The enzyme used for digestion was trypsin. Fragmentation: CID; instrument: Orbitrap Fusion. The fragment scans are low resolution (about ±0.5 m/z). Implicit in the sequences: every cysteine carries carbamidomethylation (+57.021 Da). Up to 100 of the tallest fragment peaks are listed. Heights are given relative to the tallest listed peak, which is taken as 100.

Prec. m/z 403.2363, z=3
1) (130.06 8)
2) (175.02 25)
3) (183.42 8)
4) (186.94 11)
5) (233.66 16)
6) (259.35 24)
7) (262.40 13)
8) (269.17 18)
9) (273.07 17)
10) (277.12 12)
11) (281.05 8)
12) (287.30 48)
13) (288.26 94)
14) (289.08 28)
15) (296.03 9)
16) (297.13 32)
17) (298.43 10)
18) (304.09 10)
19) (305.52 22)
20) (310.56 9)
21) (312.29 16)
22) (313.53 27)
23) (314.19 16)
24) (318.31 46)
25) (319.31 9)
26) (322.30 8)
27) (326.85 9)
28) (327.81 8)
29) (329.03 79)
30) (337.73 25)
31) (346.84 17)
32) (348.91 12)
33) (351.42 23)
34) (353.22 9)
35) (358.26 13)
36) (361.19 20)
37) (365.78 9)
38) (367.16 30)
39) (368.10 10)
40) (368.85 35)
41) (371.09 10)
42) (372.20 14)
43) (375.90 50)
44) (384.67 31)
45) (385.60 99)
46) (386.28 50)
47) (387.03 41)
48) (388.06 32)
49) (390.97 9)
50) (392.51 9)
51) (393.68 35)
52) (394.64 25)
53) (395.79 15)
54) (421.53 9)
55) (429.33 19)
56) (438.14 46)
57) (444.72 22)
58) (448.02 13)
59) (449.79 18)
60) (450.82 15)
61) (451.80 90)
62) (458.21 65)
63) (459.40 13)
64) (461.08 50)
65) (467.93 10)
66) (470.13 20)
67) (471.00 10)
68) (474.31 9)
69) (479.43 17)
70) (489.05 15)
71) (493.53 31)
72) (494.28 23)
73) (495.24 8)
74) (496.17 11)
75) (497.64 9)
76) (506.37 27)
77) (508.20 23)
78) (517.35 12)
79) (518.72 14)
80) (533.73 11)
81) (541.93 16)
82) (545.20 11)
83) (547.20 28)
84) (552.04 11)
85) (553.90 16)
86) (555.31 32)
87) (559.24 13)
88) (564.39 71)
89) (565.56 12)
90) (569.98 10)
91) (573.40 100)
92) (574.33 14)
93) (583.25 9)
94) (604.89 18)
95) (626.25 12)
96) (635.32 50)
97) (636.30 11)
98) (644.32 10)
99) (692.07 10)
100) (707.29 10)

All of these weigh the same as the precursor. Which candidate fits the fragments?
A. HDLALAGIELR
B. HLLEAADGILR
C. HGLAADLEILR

HLLEAADGILR, option B. Count of matched b and y ions: 9 for A, 16 for B and 8 for C.

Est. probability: 95%
Peak identities:
m/z 288.26: y2
m/z 458.21: y4
m/z 573.40: y5
m/z 287.30: y5 2+
m/z 644.32: y6
m/z 358.26: y7 2+
m/z 479.43: y9 2+
m/z 493.53: b4
m/z 564.39: b5
m/z 635.32: b6
m/z 318.31: b6 2+
m/z 375.90: b7 2+
m/z 461.08: b9 2+
m/z 517.35: b10 2+
m/z 459.40: y4 M+1
m/z 565.56: b5 M+1
m/z 574.33: y5 M+1
m/z 636.30: b6 M+1